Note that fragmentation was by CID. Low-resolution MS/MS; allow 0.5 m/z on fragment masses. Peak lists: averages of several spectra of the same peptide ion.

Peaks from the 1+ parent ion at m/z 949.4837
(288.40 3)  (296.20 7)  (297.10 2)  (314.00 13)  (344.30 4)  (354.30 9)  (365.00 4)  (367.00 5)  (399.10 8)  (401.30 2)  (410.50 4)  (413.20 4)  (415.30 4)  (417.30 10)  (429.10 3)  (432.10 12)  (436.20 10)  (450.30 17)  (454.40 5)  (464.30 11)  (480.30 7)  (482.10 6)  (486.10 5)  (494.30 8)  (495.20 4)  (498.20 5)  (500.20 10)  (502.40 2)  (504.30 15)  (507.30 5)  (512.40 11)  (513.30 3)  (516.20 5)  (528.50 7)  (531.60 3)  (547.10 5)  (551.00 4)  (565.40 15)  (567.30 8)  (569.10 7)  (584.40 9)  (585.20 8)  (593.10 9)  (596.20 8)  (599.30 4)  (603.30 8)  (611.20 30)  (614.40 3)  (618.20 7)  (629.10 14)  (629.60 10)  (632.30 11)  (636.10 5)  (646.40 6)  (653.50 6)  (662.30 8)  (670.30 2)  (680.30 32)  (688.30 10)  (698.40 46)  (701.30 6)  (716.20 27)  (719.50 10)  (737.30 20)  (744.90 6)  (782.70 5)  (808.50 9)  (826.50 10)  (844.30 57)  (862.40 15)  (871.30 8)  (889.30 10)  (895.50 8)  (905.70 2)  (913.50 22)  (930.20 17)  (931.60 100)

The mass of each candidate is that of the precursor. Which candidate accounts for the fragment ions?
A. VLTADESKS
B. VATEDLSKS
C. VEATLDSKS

Answer A: VLTADESKS. Matched b and y ions per candidate: 9 for A, 5 for B and 5 for C.

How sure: 99%
Explained peaks:
* 931.60 = prec-H2O
* 844.30 = b8
* 698.40 = b7-H2O
* 611.20 = b6-H2O
* 716.20 = b7
* 737.30 = y7
* 450.30 = y4
* 629.10 = b6
* 314.00 = b3
* 432.10 = y4-H2O
* 826.50 = b8-H2O
* 688.30 = a7
* 500.20 = b5